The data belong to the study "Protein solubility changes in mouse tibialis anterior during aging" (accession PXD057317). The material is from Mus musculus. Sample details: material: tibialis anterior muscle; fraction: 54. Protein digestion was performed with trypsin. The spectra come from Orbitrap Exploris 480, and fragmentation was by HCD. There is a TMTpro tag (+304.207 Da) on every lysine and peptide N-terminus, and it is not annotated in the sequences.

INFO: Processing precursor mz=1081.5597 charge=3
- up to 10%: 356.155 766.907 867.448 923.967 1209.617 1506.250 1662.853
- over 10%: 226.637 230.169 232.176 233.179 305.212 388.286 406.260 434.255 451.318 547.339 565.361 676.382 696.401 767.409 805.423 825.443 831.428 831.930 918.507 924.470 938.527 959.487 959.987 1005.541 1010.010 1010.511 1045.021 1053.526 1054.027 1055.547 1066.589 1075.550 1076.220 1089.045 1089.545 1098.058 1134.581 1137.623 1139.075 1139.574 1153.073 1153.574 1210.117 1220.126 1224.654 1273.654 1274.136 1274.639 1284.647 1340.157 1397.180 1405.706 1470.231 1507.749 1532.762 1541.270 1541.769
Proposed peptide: ELEEISERLEEAGGATSAQIEMNK [confident, 99%]
Modified residues: only the fixed ones
Chemical formula: C124[13C]14H230N32[15N]4O50S
Calculated monoisotopic mass: 3241.6633 Da
Explained intensity: 67%
Bonds covered: 19 of 23
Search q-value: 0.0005
Stretches of unproven order: R8-E10, A12-G14
Peak labels: 305.21: cleaved tag, 406.26: a1, 434.26: b1, 451.32: y1, 547.34: b2, 565.36: y2, 676.38: b3, 696.40: y3, 766.91: b10^2+, 767.41: b10^2+ 13C, 805.42: b4, 825.44: y4, 831.43: b11^2+, 831.93: b11^2+ 13C, 918.51: b5, 923.97: b14^2+, 924.47: b14^2+ 13C, 938.53: y5, 959.49: b15^2+, 959.99: b15^2+ 13C, 1005.54: b6, 1010.01: b16^2+, 1010.51: b16^2+ 13C, 1045.02: b17-NH3^2+, 1053.53: b17^2+, 1054.03: b17^2+ 13C, 1066.59: y6, 1075.55: parent-H2O^3+, 1089.05: b18^2+, 1089.55: b18^2+ 13C, 1134.58: b7, 1137.62: y7, 1153.07: b19^2+, 1153.57: b19^2+ 13C, 1209.62: b20^2+, 1224.65: y8, 1273.65: b8-NH3, 1274.14: b21^2+, 1340.16: y22-NH3^2+